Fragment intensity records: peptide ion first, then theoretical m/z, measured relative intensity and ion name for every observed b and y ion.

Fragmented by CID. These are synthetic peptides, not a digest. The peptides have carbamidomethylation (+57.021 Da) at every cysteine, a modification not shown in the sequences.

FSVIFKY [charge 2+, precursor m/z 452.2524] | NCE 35
[
1) 182.081  884 "y1"
2) 235.108  423 "b2"
3) 310.176  269 "y2"
4) 334.176  230 "b3"
5) 335.202  154 "y5 2+"
6) 361.715  500 "b6 2+"
7) 378.718  38 "y6 2+"
8) 457.245  192 "y3"
9) 570.329  845 "y4"
10) 594.329  346 "b5"
11) 669.397  807 "y5"
12) 722.424  999 "b6"
13) 756.429  192 "y6"
]

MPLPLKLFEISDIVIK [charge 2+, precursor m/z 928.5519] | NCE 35
[
1) 260.197  20 "y2"
2) 342.185  300 "b3"
3) 359.265  100 "y3"
4) 439.237  40 "b4"
5) 458.771  20 "y8 2+"
6) 472.349  280 "y4"
7) 532.305  20 "y9 2+"
8) 552.321  50 "b5"
9) 587.376  80 "y5"
10) 588.847  10 "y10 2+"
11) 591.851  50 "b10 2+"
12) 635.367  50 "b11 2+"
13) 652.895  150 "y11 2+"
14) 674.408  210 "y6"
15) 680.416  150 "b6"
16) 692.881  270 "b12 2+"
17) 709.437  50 "y12 2+"
18) 749.423  210 "b13 2+"
19) 757.963  999 "y13 2+"
20) 787.492  230 "y7"
21) 793.500  230 "b7"
22) 798.957  120 "b14 2+"
23) 814.505  509 "y14 2+"
24) 855.499  100 "b15 2+"
25) 863.032  210 "y15 2+"
26) 916.535  190 "y8"
27) 940.569  70 "b8"
28) 1063.603  480 "y9"
29) 1069.611  170 "b9"
30) 1176.688  509 "y10"
31) 1182.696  200 "b10"
32) 1269.728  50 "b11"
33) 1304.782  150 "y11"
34) 1384.755  240 "b12"
35) 1417.866  30 "y12"
36) 1497.839  130 "b13"
37) 1514.919  410 "y13"
38) 1596.907  190 "b14"
39) 1628.003  50 "y14"
40) 1709.991  50 "b15"
]

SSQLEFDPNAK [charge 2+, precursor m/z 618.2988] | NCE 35
[
1) 303.130  130 "b3"
2) 332.193  10 "y3"
3) 410.695  30 "y7 2+"
4) 416.214  290 "b4"
5) 429.246  649 "y4"
6) 467.237  10 "y8 2+"
7) 531.267  430 "y9 2+"
8) 544.273  529 "y5"
9) 545.257  569 "b5"
10) 574.783  180 "y10 2+"
11) 691.341  999 "y6"
12) 692.325  539 "b6"
13) 807.352  310 "b7"
14) 820.384  949 "y7"
15) 933.468  500 "y8"
16) 1018.448  30 "b9"
17) 1061.526  30 "y9"
18) 1089.485  110 "b10"
]

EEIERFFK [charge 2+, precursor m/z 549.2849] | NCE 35
[
1) 259.092  259 "b2"
2) 294.181  647 "y2"
3) 299.179  130 "y4 2+"
4) 363.700  37 "y5 2+"
5) 372.177  55 "b3"
6) 402.698  55 "b6 2+"
7) 420.242  999 "y6 2+"
8) 441.250  204 "y3"
9) 476.232  92 "b7 2+"
10) 484.764  629 "y7 2+"
11) 501.219  74 "b4"
12) 597.351  647 "y4"
13) 657.320  166 "b5"
14) 726.393  518 "y5"
15) 804.389  259 "b6"
16) 839.477  666 "y6"
17) 951.457  684 "b7"
18) 968.520  37 "y7"
]

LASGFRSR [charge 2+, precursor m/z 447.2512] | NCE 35
[
1) 175.119  350 "y1"
2) 185.128  120 "b2"
3) 262.151  80 "y2"
4) 272.160  260 "b3"
5) 283.164  30 "y4 2+"
6) 311.675  90 "y5 2+"
7) 316.679  10 "b6 2+"
8) 329.182  60 "b4"
9) 355.191  290 "y6 2+"
10) 360.195  30 "b7 2+"
11) 390.709  310 "y7 2+"
12) 418.252  170 "y3"
13) 476.250  40 "b5"
14) 565.320  30 "y4"
15) 622.342  999 "y5"
16) 632.352  50 "b6"
17) 709.374  120 "y6"
18) 719.383  220 "b7"
19) 780.411  30 "y7"
]

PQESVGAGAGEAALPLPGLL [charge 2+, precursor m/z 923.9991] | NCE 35
[
1) 355.161  30 "b3"
2) 399.260  539 "y4"
3) 442.193  30 "b4"
4) 512.344  10 "y5"
5) 541.262  70 "b5"
6) 609.397  819 "y6"
7) 669.320  40 "b7"
8) 722.481  420 "y7"
9) 726.342  10 "b8"
10) 793.518  180 "y8"
11) 797.379  100 "b9"
12) 854.400  30 "b10"
13) 864.555  100 "y9"
14) 983.443  90 "b11"
15) 993.598  20 "y10"
16) 1050.619  80 "y11"
17) 1054.480  90 "b12"
18) 1121.656  30 "y12"
19) 1125.517  370 "b13"
20) 1178.678  70 "y13"
21) 1238.601  999 "b14"
22) 1306.737  170 "y15"
23) 1405.805  10 "y16"
24) 1448.738  500 "b16"
25) 1492.837  20 "y17"
]

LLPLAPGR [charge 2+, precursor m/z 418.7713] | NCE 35
[
1) 227.175  60 "b2"
2) 305.687  999 "y6 2+"
3) 329.193  20 "y3"
4) 400.230  30 "y4"
5) 508.349  10 "b5"
6) 610.367  160 "y6"
]

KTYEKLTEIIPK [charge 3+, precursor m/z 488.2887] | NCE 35
[
1) 147.113  27 "y1"
2) 244.166  293 "y2"
3) 350.716  40 "y6 2+"
4) 357.250  53 "y3"
5) 382.221  67 "b6 2+"
6) 407.258  80 "y7 2+"
7) 432.745  40 "b7 2+"
8) 470.334  466 "y4"
9) 471.305  107 "y8 2+"
10) 497.266  13 "b8 2+"
11) 522.256  53 "b4"
12) 535.826  80 "y9 2+"
13) 553.808  160 "b9 2+"
14) 599.376  160 "y5"
15) 610.350  186 "b10 2+"
16) 617.358  466 "y10 2+"
17) 650.351  173 "b5"
18) 658.877  293 "b11 2+"
19) 667.882  999 "y11 2+"
20) 700.424  266 "y6"
21) 763.435  40 "b6"
22) 813.508  67 "y7"
]